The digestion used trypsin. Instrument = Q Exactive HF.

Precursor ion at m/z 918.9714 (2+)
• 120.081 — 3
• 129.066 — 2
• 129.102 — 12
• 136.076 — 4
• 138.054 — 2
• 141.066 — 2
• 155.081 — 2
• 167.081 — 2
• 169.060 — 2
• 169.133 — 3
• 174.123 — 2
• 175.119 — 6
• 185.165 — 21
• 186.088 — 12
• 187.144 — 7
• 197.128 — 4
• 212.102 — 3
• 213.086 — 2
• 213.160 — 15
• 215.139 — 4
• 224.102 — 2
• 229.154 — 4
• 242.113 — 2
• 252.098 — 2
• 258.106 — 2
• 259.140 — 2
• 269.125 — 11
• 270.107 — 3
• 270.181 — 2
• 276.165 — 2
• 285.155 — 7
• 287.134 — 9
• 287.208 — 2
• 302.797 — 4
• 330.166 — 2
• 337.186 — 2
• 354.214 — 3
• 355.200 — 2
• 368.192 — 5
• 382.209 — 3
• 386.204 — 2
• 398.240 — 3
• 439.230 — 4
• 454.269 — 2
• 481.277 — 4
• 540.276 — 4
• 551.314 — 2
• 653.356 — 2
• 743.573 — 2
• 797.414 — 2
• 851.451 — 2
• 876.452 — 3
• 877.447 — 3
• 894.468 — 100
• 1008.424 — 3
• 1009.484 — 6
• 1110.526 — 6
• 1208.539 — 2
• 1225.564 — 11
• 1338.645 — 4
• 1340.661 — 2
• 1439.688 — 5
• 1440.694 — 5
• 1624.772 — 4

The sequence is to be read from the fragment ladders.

Precursor m/z 918.9714, charge 2+, neutral mass 1835.928 Da.

Beginning at water plus a proton (19.018), read the y ions from the C-terminus:
y1 175.119: +156.101 = R
y2 276.165: +101.046 = T
y3 439.230: +163.065 = Y
y4 540.276: +101.046 = T
y5 653.356: +113.080 = L/I
y7 797.414: +144.058 = maybe G + S; order not shown
y8 894.468: +97.054 = P
y9 1009.484: +115.016 = D
y10 1110.526: +101.042 = T
y11 1225.564: +115.038 = D
y12 1338.645: +113.081 = L/I
y13 1439.688: +101.043 = T
y15 1624.772: +185.084 = maybe A + N, or G + Q; order not shown
Interval from the last y ion to the full peptide (MH+): 212.16 = maybe L/I + V; order not shown

Series: b; read from: N-terminus; start: a proton (1.007):
b2 213.160: +212.153 = maybe L/I + V; order not shown
b3 270.181: +57.021 = G
b4 398.240: +128.059 = Q

Partial sequence: [gap 212.153]GQTLDTDP[gap 144.058]LTYTR. I and L are not distinguished.

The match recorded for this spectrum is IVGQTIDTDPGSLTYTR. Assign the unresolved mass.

The gap of 212.153 is IV, calculated 212.152.
The gap of 144.058 is GS, calculated 144.053.
The peptide's calculated mass is 1835.927 Da.

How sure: 0.99
Peak assignments: 175.119 = y1 | 276.165 = y2 | 439.230 = y3 | 540.276 = y4 | 653.356 = y5 | 797.414 = y7 | 894.468 = y8 | 1009.484 = y9 | 1110.526 = y10 | 1225.564 = y11 | 1338.645 = y12 | 1439.688 = y13 | 1624.772 = y15 | 213.160 = b2 | 270.181 = b3 | 398.240 = b4 | 259.140 = y2-NH3 | 876.452 = y8-H2O | 877.447 = y8-NH3 | 1208.539 = y11-NH3 | 481.277 = b5-H2O | 185.165 = a2 | 155.081 = internal PG | 186.088 = internal GQ | 187.144 = internal TI-CO | 197.128 = internal TI-H2O | 213.086 = internal DP | 215.139 = internal TI | 224.102 = internal PGS-H2O | 242.113 = internal PGS | 269.125 = internal GQT-H2O | 270.107 = internal DPG | 285.155 = internal VGQ | 287.134 = internal GQT | 330.166 = internal TID | 386.204 = internal VGQT | 136.076 = imm. Y | 1440.694 = y13+i